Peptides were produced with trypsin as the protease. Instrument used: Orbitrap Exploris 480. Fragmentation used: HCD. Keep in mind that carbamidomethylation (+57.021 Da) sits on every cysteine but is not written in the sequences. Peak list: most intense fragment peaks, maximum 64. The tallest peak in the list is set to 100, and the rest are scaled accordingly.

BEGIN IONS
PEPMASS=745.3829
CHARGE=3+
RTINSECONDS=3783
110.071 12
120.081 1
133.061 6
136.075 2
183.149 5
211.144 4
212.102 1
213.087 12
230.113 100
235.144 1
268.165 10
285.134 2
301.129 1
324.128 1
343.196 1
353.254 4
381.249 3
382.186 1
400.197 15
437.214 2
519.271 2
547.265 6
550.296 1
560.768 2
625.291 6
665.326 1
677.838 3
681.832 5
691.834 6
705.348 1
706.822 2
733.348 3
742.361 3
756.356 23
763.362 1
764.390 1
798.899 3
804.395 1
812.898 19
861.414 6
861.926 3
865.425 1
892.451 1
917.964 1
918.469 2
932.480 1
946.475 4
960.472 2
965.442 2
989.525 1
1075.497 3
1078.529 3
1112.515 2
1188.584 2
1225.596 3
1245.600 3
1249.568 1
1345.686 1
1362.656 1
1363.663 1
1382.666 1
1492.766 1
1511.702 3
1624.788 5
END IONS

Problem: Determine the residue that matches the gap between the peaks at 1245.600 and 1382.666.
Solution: Peak-to-peak difference 137.066; matches histidine (H), residue mass 137.059.

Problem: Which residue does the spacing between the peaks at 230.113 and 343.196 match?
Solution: The residue matching the gap of 113.083 is leucine or isoleucine (L/I), residue mass 113.084.

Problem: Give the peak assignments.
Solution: y1 +N 133.061, y2 +P 230.113, y3 +L 343.196, b3 +VYH 400.197, b4 +F 547.265, b5 +W 733.348, b7 +QV 960.472, b8 +D 1075.497, b9 +L 1188.584, b10 +G 1245.600, b11 +H 1382.666, b11++ 691.834, b12 +E 1511.702, b12++ 756.356, b13 +L 1624.788, b13++ 812.898, b15++ +PI 917.964, b16++ +G 946.475, y2-H2O 212.102, y2-NH3 213.087, b3-H2O 382.186, a2 235.144, a4 519.271, a5 705.348, a7 932.480, LP-CO internal 183.149, LP internal 211.144, PIG internal 268.165, HF internal 285.134, YH internal 301.129, GHE internal 324.128, LPIG internal 381.249, LGHE internal 437.214, imm H 110.071, imm F 120.081, imm Y 136.075, b15++ isotope 918.469

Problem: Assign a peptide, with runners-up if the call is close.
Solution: VYHFWQVDLGHELPIGLPN
Est. probability: 99%
Also possible: -

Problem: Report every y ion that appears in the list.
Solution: y1, y2 and y3.

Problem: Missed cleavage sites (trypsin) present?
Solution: Zero.

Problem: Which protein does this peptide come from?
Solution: BnaA10g03690D protein (BnaA10g03690D, A0A078IAU6, Brassica napus), residues 148 to 166 (not unique: other genes encoding it, 1).

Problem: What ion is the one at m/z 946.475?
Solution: Peak m/z 946.475 -> b16++: the first 16 residues (VYHFWQVDLGHELPIG), charge 2+.